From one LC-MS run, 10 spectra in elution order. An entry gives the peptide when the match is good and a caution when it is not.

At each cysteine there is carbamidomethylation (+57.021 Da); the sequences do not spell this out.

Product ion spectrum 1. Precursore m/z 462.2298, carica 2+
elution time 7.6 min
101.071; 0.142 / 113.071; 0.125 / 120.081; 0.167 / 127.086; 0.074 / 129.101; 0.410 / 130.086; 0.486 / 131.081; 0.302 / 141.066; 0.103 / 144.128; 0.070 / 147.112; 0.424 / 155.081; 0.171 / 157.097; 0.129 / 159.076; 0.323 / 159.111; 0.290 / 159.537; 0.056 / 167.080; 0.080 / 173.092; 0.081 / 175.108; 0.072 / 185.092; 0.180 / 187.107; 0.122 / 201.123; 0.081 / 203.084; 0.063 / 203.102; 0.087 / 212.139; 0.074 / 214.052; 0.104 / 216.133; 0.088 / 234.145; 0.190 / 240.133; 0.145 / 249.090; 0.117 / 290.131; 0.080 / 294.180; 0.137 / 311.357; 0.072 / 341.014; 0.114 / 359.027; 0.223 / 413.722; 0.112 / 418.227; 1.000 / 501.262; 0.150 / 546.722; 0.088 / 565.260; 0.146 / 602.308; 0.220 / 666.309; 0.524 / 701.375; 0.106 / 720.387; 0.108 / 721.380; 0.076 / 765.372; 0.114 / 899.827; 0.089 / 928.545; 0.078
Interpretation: ASVTM[+15.9949]PSSK
Estimated probability: 98%
Mods: oxidation on M5
Formula: C37H66N10O15S
Bond coverage: 6 of 8
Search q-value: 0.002
Interpreted peaks: 147.112 y1, 234.145 y2, 418.227 y4, 565.260 y5, 666.309 y6, 765.372 y7, 159.076 b2, 129.101 y1-H2O, 130.086 y1-NH3, 216.133 y2-H2O, 501.262 y5-CH4SO, 602.308 y6-CH4SO, 701.375 y7-CH4SO, 141.066 b2-H2O, 240.133 b3-H2O, 131.081 a2, 157.097 int. PS-CO, 159.111 int. SV-CO, 167.080 int. PS-H2O, 185.092 int. PS, 187.107 int. SV, 201.123 int. VT, 249.090 int. TM[+15.9949]

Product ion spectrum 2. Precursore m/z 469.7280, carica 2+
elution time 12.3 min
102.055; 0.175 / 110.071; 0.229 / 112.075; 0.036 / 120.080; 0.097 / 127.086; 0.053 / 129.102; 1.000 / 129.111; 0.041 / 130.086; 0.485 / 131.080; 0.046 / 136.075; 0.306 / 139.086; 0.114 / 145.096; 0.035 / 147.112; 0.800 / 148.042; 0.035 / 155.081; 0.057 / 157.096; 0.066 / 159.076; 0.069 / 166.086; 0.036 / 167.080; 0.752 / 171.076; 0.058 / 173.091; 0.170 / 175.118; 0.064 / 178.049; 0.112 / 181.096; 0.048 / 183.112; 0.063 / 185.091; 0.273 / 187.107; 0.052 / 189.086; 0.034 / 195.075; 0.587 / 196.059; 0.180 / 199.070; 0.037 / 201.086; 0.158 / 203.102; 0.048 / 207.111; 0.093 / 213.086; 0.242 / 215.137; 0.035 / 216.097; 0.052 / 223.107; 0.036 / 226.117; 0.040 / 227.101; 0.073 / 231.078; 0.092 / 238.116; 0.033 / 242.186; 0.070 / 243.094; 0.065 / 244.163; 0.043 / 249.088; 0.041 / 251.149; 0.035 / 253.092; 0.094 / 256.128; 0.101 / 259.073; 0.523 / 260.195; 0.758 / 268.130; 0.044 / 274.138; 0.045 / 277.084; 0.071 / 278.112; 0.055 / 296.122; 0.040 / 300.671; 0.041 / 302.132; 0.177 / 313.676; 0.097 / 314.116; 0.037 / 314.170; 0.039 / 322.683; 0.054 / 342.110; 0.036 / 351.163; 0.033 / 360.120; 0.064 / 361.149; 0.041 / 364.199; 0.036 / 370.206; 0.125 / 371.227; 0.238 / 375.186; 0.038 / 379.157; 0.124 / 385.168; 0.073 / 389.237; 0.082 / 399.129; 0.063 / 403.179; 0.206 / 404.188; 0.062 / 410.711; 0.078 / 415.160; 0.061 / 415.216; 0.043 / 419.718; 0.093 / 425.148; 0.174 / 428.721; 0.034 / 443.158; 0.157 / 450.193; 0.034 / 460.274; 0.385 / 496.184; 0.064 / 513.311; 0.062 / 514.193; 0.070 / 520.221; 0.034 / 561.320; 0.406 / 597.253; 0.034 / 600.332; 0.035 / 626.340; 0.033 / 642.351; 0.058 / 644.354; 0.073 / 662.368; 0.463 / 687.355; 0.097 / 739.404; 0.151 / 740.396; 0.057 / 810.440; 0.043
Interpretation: EM[+15.9949]TTAEIK
Estimated probability: 98%
Mods: oxidation on M2
Formula: C38H67N9O16S
Bond coverage: 6 of 7
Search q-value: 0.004
Interpreted peaks: 147.112 y1, 260.195 y2, 389.237 y3, 460.274 y4, 561.320 y5, 662.368 y6, 277.084 b2, 129.102 y1-H2O, 130.086 y1-NH3, 242.186 y2-H2O, 371.227 y3-H2O, 644.354 y6-H2O, 322.683 y6-H2O++, 213.086 b2-CH4SO, 259.073 b2-H2O, 360.120 b3-H2O, 102.055 a1, 249.088 a2, 256.128 int. TTA-H2O, 274.138 int. TTA, 302.132 int. TAE, 314.170 int. AEI, 403.179 int. TTAE, 415.216 int. TAEI

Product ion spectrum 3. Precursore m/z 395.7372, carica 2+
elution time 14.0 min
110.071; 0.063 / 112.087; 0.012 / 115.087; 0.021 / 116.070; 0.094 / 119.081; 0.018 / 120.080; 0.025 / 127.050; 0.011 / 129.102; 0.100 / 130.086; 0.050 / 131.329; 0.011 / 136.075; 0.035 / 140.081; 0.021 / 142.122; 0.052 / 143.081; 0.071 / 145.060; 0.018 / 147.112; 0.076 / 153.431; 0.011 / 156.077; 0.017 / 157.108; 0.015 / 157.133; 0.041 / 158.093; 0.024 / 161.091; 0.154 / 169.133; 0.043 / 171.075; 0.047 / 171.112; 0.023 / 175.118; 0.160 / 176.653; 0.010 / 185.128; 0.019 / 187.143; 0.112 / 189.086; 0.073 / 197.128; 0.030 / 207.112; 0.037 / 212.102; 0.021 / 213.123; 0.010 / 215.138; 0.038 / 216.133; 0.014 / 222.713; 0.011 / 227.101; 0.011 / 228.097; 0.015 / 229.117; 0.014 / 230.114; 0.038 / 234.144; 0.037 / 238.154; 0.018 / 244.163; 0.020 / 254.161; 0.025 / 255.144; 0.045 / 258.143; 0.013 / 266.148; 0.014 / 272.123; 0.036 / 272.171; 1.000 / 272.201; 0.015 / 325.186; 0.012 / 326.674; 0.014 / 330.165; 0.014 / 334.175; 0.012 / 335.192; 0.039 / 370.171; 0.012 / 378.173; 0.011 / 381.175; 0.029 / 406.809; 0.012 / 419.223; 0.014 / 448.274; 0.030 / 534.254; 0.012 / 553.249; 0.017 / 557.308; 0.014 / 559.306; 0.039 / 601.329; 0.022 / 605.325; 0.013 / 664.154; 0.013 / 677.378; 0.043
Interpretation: ITQLTSK
Estimated probability: 90%
Mods: none
Formula: C34H63N9O12
Bond coverage: 6 of 6
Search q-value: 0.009
Interpreted peaks: 147.112 y1, 234.144 y2, 335.192 y3, 448.274 y4, 677.378 y6, 215.138 b2, 129.102 y1-H2O, 130.086 y1-NH3, 216.133 y2-H2O, 559.306 y5-NH3, 197.128 b2-H2O, 325.186 b3-H2O, 187.143 a2

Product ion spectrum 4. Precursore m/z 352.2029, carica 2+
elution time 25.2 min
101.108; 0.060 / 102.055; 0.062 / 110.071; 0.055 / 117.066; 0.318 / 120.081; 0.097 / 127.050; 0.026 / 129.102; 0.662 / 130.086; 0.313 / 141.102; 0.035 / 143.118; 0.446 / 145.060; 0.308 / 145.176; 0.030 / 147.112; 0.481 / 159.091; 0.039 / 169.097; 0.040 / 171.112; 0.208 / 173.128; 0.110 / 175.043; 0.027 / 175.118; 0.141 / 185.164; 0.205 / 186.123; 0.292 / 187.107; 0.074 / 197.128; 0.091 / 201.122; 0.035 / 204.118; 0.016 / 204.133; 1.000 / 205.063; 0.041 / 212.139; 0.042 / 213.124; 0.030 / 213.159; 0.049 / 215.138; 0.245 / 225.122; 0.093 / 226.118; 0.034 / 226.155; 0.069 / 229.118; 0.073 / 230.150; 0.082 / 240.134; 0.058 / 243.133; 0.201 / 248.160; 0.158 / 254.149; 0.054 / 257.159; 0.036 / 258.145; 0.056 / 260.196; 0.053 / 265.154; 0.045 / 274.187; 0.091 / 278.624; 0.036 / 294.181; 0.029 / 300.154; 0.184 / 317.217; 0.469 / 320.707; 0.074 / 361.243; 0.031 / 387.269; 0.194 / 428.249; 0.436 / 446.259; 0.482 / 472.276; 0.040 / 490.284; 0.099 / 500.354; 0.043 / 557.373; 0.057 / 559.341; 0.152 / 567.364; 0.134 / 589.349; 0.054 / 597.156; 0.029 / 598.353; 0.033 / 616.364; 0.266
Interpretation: SGIGEIK
Estimated probability: 70%
Not ruled out: SGIEGIK (confidence 5%); another sequence or form (confidence 25%)
Two adjacent residues could be the other way round.
Interpreted peaks (first sequence): 147.112 y1, 260.196 y2, 446.259 y4, 559.341 y5, 616.364 y6, 145.060 b2, 258.145 b3, 129.102 y1-H2O, 130.086 y1-NH3, 428.249 y4-H2O, 598.353 y6-H2O, 127.050 b2-H2O, 240.134 b3-H2O, 117.066 a2, 230.150 a3, 300.154 int. IGE, 101.108 Imm-K, 102.055 Imm-E

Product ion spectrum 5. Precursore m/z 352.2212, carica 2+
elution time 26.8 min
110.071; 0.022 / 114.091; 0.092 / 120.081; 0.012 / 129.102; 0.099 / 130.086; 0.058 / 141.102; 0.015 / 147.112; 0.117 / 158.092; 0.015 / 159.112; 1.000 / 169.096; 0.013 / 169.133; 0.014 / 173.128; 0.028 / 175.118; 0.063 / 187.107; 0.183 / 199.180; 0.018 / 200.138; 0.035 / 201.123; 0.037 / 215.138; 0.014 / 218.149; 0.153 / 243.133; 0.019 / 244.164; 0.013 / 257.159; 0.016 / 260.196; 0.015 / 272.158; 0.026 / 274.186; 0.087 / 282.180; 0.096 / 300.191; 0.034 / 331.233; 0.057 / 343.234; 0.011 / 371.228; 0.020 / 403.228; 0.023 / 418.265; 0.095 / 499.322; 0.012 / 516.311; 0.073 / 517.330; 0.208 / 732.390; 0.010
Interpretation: SVVSLAK
Estimated probability: 90%
Mods: none
Formula: C31H58N8O10
Bond coverage: 5 of 6
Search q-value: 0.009
Interpreted peaks: 147.112 y1, 218.149 y2, 331.233 y3, 418.265 y4, 517.330 y5, 187.107 b2, 129.102 y1-H2O, 130.086 y1-NH3, 200.138 y2-H2O, 201.123 y2-NH3, 499.322 y5-H2O, 300.191 y6-NH3++, 169.096 b2-H2O, 159.112 a2, 272.158 int. SLA, 371.228 int. VSLA

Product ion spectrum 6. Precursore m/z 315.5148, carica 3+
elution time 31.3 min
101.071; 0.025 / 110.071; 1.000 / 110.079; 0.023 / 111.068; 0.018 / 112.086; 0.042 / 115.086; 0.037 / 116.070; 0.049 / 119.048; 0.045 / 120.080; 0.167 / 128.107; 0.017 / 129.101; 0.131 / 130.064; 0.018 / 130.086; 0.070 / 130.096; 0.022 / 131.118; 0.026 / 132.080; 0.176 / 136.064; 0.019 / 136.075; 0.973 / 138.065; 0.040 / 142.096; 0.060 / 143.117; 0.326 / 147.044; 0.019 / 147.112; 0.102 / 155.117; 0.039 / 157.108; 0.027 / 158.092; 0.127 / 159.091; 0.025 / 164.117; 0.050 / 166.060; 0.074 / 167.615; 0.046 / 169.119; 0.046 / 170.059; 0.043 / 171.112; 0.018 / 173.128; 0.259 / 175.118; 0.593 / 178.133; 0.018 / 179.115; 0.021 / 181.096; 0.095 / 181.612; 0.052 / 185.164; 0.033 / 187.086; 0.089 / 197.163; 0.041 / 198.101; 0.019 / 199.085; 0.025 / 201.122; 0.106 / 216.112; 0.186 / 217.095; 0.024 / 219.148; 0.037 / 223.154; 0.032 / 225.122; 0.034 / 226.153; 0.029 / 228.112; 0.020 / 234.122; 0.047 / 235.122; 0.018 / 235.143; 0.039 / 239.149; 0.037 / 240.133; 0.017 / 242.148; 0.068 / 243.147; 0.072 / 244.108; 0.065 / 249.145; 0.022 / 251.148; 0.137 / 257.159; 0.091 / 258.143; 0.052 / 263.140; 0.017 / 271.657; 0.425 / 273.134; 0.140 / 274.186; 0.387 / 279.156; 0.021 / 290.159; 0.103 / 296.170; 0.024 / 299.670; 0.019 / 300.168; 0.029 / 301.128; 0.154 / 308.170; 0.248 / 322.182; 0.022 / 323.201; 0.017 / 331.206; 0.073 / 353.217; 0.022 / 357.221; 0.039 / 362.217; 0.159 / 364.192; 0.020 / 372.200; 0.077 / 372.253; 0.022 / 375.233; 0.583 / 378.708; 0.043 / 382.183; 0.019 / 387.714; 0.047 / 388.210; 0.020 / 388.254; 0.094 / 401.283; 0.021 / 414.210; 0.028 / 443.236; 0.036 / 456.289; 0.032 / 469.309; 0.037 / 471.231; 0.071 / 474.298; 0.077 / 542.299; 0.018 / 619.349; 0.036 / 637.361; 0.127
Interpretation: GLHYVTVR
Estimated probability: 95%
Mods: none
Formula: C43H69N13O11
Bond coverage: 6 of 7
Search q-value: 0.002
Interpreted peaks: 175.118 y1, 274.186 y2, 375.233 y3, 474.298 y4, 637.361 y5, 387.714 y6++, 171.112 b2, 308.170 b3, 471.231 b4, 157.108 y1-H2O, 158.092 y1-NH3, 257.159 y2-NH3, 357.221 y3-H2O, 179.115 y3-H2O++, 456.289 y4-H2O, 619.349 y5-H2O, 378.708 y6-H2O++, 290.159 b3-H2O, 143.117 a2, 443.236 a4, 173.128 int. VT-CO, 201.122 int. VT, 223.154 int. LH-CO, 251.148 int. LH, 273.134 int. HY-CO, 301.128 int. HY, 414.210 int. LHY, 110.071 Imm-H, 112.086 Imm-R-NH3, 136.075 Imm-Y

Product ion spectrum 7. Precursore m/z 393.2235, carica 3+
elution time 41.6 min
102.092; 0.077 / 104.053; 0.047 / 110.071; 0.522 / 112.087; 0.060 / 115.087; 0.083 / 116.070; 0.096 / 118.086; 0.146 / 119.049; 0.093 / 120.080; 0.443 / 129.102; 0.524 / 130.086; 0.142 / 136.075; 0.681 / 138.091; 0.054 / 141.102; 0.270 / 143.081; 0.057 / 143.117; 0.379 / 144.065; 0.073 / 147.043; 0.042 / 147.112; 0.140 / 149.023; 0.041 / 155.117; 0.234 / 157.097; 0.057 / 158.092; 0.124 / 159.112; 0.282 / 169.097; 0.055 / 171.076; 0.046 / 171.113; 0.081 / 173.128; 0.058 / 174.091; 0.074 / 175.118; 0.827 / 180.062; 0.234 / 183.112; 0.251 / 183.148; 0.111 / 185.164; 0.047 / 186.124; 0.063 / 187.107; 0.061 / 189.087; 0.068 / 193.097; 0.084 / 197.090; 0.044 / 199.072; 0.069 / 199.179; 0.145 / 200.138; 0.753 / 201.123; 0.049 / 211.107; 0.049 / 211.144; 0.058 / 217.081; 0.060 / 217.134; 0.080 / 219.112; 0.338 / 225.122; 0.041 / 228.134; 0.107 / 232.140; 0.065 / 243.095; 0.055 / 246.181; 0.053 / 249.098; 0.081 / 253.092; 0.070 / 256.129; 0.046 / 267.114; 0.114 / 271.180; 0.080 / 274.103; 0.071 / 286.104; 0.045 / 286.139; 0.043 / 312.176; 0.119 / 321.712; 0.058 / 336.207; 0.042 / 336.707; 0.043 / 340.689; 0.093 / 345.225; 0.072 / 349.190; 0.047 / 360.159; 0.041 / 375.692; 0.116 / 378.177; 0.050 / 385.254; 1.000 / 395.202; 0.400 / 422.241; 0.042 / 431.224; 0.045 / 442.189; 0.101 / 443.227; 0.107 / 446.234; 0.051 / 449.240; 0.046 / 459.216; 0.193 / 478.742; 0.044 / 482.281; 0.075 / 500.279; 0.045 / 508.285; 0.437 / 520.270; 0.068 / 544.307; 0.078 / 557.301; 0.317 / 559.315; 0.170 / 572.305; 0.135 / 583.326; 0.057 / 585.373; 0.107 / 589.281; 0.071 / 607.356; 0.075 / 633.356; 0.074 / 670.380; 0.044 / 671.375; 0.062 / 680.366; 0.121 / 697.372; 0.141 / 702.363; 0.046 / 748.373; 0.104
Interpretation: no confident match

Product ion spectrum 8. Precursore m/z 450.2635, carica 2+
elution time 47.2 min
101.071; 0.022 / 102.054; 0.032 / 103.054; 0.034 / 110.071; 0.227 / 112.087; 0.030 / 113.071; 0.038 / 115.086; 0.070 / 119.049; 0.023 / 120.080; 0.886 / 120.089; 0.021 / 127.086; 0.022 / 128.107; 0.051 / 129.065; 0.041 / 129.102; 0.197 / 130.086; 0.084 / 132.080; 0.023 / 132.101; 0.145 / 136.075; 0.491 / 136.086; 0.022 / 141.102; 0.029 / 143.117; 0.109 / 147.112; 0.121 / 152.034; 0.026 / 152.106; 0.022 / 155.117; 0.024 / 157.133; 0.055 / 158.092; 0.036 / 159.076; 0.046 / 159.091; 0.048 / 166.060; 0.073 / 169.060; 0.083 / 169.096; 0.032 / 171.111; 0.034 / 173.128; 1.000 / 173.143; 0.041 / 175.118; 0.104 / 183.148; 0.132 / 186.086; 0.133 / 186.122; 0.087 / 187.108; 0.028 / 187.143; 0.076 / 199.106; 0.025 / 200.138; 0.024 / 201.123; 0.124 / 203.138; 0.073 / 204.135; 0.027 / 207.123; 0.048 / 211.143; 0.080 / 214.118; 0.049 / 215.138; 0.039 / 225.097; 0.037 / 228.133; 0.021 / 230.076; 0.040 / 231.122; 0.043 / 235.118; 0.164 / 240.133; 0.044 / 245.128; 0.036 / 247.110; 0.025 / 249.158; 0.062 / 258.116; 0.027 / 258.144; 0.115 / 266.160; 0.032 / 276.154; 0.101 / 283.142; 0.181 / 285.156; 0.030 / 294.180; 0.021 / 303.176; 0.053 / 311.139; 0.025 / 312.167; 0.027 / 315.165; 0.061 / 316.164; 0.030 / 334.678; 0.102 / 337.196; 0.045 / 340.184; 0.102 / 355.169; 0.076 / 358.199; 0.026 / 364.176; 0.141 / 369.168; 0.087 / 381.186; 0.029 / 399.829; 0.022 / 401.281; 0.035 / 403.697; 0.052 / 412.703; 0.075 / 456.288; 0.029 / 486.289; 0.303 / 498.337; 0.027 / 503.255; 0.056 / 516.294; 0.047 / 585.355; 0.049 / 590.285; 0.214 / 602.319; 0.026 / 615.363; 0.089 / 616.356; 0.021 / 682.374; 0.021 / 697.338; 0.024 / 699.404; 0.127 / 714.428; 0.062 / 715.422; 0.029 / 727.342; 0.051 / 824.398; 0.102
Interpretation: SINVPIEK
Estimated probability: 70%
Not ruled out: another sequence or form (confidence 30%)
Interpreted peaks: 147.112 y1, 276.154 y2, 486.289 y4, 585.355 y5, 699.404 y6, 201.123 b2, 315.165 b3, 129.102 y1-H2O, 130.086 y1-NH3, 258.144 y2-H2O, 682.374 y6-NH3, 173.128 a2, 340.184 int. PIE, 102.054 Imm-E

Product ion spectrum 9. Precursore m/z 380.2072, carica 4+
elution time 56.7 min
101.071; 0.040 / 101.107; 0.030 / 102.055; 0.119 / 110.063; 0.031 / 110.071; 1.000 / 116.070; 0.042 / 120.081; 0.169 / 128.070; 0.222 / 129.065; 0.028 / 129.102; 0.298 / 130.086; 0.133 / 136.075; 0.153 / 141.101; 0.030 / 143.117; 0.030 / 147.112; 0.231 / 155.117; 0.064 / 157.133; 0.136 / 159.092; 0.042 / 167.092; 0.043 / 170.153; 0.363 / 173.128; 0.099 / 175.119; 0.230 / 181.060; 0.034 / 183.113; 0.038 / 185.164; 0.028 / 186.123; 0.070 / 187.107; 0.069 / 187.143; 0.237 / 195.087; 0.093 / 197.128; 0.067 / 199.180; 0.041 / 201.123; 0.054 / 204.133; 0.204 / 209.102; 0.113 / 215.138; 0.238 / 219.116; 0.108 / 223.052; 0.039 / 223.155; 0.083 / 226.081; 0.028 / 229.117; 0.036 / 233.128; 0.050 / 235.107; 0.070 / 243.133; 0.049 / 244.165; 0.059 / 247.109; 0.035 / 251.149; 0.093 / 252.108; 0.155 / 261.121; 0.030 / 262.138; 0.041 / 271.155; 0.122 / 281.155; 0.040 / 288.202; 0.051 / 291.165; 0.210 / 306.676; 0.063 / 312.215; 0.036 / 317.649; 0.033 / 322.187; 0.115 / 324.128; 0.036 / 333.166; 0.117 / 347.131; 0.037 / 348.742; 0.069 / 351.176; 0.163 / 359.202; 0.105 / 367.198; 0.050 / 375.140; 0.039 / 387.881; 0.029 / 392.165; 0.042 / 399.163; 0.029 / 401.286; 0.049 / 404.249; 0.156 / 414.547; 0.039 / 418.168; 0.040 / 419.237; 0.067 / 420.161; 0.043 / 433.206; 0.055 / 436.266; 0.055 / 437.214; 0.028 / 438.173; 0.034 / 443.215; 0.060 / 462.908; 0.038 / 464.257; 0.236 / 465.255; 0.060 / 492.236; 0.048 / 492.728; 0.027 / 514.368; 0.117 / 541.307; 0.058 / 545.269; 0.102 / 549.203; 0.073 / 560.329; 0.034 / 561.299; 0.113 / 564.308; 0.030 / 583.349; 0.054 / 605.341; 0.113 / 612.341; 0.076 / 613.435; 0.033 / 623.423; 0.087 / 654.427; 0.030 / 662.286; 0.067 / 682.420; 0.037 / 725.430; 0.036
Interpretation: LENGHEIIAHISGK
Estimated probability: 99%
Mods: none
Formula: C66H108N20O21
Bond coverage: 9 of 13
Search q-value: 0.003
Interpreted peaks: 147.112 y1, 204.133 y2, 291.165 y3, 404.249 y4, 541.307 y5, 271.155 y5++, 612.341 y6, 306.676 y6++, 725.430 y7, 387.881 y11+++, 243.133 b2, 129.102 y1-H2O, 130.086 y1-NH3, 186.123 y2-H2O, 187.107 y2-NH3, 662.286 b6-H2O, 215.138 a2, 322.187 int. IAH, 324.128 int. GHE, 437.214 int. GHEI, 438.173 int. ENGH, 101.107 Imm-K, 102.055 Imm-E, 110.071 Imm-H

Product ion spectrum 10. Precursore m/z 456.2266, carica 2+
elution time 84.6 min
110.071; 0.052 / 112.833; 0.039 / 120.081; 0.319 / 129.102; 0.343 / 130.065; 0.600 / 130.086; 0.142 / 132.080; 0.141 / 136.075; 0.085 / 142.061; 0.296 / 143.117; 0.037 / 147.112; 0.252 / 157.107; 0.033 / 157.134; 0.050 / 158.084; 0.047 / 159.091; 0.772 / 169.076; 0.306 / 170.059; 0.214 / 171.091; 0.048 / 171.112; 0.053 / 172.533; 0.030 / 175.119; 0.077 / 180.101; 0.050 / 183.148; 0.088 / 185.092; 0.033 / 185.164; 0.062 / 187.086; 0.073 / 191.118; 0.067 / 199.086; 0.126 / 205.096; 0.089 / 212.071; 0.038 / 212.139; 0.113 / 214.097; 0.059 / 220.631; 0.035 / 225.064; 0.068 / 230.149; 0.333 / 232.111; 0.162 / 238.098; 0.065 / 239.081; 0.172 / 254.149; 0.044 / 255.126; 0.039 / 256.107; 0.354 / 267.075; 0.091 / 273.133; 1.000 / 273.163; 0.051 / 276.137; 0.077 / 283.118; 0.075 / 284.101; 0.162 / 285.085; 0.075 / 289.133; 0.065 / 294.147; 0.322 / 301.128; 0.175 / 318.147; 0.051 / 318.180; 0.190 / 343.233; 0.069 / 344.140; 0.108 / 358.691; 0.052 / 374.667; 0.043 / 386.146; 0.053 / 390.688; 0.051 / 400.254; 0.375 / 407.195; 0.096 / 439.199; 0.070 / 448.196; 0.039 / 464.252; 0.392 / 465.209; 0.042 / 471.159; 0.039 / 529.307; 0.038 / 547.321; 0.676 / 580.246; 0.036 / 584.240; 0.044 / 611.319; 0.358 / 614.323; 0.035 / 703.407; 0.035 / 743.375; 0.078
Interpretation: NWFGLM[+15.9949]K
Estimated probability: 55%
Not ruled out: another sequence or form (confidence 45%)
Interpreted peaks: 147.112 y1, 294.147 y2, 464.252 y4, 611.319 y5, 301.128 b2, 448.196 b3, 129.102 y1-H2O, 130.086 y1-NH3, 230.149 y2-CH4SO, 276.137 y2-H2O, 343.233 y3-CH4SO, 400.254 y4-CH4SO, 547.321 y5-CH4SO, 390.688 y6-NH3++, 283.118 b2-H2O, 284.101 b2-NH3, 273.133 a2, 318.147 int. GLM[+15.9949], 318.180 int. FGL, 120.081 Imm-F, 159.091 Imm-W

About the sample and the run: The sample was digested using trypsin. Instrument used: Q Exactive. Fragmentation used: HCD.